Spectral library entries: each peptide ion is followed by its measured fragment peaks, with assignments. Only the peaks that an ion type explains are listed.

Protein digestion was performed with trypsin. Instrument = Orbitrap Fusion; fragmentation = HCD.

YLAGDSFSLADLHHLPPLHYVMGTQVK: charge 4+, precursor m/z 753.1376
157.13 4 LA-28 internal
185.13 3 LA internal
203.07 3 DS internal
207.11 5 SF-28 internal
223.16 3 LH-28 internal
235.11 3 SF internal
242.08 3 GDS-18 internal
244.09 8 AGD internal
246.18 5 y2
249.16 100 a2
251.15 6 LH internal
260.09 4 GDS internal
275.13 3 HH internal
277.15 34 b2
301.13 3 HY internal
308.20 3 LPP internal
331.12 6 AGDS internal
348.19 4 b3
366.18 3 DLH internal
374.24 2 y3
388.21 5 LHH internal
437.21 3 ADLH internal
445.26 4 HLPP internal
503.24 3 DLHH internal
531.77 10 y9^2
532.31 5 y5
608.32 2 PPLHY internal
663.35 11 y6
685.37 41 y12^2
707.39 4 PPLHYV internal
723.73 2 y19^3
741.91 3 y13^2
762.42 13 y7
801.76 4 y21^3
810.44 4 y14^2
830.77 3 y22^3
878.97 4 y15^2
911.80 4 y25^3
912.13 10 y25^3 M+1
925.48 19 y8
935.51 3 y16^2
993.02 3 y17^2
993.53 5 y17^2 M+1
1028.54 7 y18^2
1062.54 9 y9
1085.08 4 y19^2
1085.59 6 y19^2 M+1
1128.60 12 y20^2
1175.62 3 y10
1202.13 3 y21^2
1272.67 9 y11
1369.73 41 y12
1482.81 6 y13
1619.87 3 y14
Estimated probability: 99%